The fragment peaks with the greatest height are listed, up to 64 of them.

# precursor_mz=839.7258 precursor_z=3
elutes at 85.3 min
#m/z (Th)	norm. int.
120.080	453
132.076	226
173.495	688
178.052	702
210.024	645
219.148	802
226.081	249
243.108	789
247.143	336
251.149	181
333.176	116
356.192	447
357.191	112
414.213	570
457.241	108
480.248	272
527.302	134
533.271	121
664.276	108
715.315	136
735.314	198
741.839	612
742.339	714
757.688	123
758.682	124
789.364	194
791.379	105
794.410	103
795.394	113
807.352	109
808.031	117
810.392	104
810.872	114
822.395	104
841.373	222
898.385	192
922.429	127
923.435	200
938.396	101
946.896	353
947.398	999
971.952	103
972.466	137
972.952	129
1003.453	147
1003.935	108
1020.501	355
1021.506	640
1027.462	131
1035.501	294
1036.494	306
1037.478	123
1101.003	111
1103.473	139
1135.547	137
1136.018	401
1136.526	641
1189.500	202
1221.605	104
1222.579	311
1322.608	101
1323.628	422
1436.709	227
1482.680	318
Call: FVAEQVSHHPPVSGFYAEC[+57.0215]AER
Chance of being right: 90%
Mods: carbamidomethylation on C19 | Chemical formula: C112H161N31O34S | Monoisotopic mass: 2516.1543 Da | Precursor mass error: +0.5 ppm | Protein match: Oxysterol-binding protein-related protein 11 (Osbpl11, Q8CI95) | Taxon: Mus musculus | Precursor neutral mass: 2516.156 Da
Annotated peaks: 664.28: y5 | 735.31: y6 | 898.39: y7 | 1189.50: y10 | 1482.68: y13 | 741.84: y13^2+ | 922.43: y16^2+ | 971.95: y17^2+ | 1136.02: y20^2+ | 757.69: y20^3+ | 247.14: b2 | 1035.50: b9 | 810.39: b15^2+ | 357.19: y3-H2O | 1027.46: y18-NH3^2+ | 219.15: a2 | 120.08: imm(F) | 742.34: y13^2+ 13C | 1136.53: y20^2+ 13C

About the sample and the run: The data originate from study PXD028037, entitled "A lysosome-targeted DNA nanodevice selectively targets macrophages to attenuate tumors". Biological source: Mus musculus. Proteolytic enzyme: trypsin. How were the spectra acquired? On Orbitrap Fusion Lumos, using HCD.